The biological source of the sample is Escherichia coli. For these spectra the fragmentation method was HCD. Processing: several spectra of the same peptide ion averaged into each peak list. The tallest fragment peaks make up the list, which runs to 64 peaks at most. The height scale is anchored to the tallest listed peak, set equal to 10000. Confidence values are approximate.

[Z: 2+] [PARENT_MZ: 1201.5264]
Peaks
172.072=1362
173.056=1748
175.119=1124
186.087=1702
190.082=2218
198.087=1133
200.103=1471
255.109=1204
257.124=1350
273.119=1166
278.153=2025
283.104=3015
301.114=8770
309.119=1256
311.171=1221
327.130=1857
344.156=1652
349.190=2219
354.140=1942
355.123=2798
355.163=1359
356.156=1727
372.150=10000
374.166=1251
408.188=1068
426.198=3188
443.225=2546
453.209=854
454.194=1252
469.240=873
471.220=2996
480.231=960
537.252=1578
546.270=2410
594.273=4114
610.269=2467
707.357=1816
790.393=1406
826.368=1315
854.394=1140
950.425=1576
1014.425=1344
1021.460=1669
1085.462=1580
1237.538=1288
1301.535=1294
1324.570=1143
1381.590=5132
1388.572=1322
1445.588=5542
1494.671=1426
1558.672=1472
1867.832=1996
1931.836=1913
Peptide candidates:
1) N[Deamidated]GQAVGTNTIGSSEAC[Carbamidomethyl]M[Oxidation]LGGMAMK	firm
Elemental formula: C94H160N28O37S4 | Monoisotopic mass: 2401.0382 Da | Matched intensity: 79% | Backbone bonds with an ion: 17 of 23 | Stretches of unproven order: N1-G2, G6-T9, S13-E14, M23-K24
Annotated peaks: 173.056: b_2; 186.087: internal GQ; 200.103: internal QA; 257.124: internal GQA; 273.119: a_3; 278.153: y_2; 283.104: b_3-H2O; 301.114: b_3; 344.156: a_4; 349.190: y_3; 354.140: b_4-H2O; 355.123: b_4-NH3; 372.150: b_4; 374.166: internal GTNT; 443.225: a_5; 453.209: b_5-H2O; 454.194: b_5-NH3; 471.220: b_5; 480.231: y_4; 537.252: y_5; 594.273: y_6; 707.357: y_7; 790.393: y_8-CH4SO; 826.368: b_9-H2O; 854.394: y_8; 950.425: y_9-CH4SO; 1014.425: y_9; 1021.460: y_10-CH4SO; 1085.462: y_10; 1237.538: y_12-CH4SO; 1301.535: y_12; 1324.570: y_13-CH4SO; 1381.590: y_14-CH4SO; 1388.572: y_13; 1445.588: y_14; 1494.671: y_15-CH4SO; 1558.672: y_15; 1867.832: y_19-CH4SO; 1931.836: y_19